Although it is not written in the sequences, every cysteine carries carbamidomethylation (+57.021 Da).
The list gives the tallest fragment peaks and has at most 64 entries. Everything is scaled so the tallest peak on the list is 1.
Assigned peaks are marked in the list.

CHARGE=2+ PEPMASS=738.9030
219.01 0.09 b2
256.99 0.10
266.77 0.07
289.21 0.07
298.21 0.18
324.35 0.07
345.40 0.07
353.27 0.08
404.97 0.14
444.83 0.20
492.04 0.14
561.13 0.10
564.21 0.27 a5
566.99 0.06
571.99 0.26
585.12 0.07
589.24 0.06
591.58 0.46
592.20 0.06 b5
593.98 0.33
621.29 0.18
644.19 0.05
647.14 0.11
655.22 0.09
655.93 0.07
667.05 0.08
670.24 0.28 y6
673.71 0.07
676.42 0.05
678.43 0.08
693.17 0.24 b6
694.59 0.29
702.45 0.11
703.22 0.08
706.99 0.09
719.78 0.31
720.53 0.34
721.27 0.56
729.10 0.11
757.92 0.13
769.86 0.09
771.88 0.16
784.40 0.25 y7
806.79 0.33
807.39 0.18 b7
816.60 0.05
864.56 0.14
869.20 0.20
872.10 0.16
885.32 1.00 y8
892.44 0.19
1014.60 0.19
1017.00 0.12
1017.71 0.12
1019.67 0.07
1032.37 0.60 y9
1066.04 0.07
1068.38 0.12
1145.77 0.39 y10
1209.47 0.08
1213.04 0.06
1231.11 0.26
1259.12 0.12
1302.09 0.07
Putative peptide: AM[Oxidation]LLFTNPIDVAR (confidence 99%)
Modified residues: oxidation on M2 | Molecular formula: C66H109N17O19S | Monoisotopic mass: 1475.7806 Da | Mass error: +7.3 ppm | Explained intensity: 30% | Cleavages seen: 6 of 12 | Precursor neutral mass: 1475.791 Da | Order taken from the database: A1-M2, P8-R13

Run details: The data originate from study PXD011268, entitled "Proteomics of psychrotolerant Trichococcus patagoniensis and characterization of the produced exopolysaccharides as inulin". The sample was taken from Trichococcus patagoniensis. The study examines cold adaptation in the psychrotolerant bacterium Trichococcus patagoniensis, which grows best at 30 °C but can grow below 0 °C and produces exopolysaccharide in the cold. Proteomes of cells grown at 0 °C and 30 °C were compared in quadruplicate cultures. Each sample was split into 4 gel slices, and the exopolysaccharide was characterised. The sample: strain: DSM 18806T; material: cells; treatment: growth at 30 °C; extract: French press lysate, in-gel tryptic digest; fraction: gel slice d. Proteolytic enzyme: trypsin. Instrument: LTQ Orbitrap (fragmentation by CID). Low-resolution MS/MS; allow 0.5 m/z on fragment masses.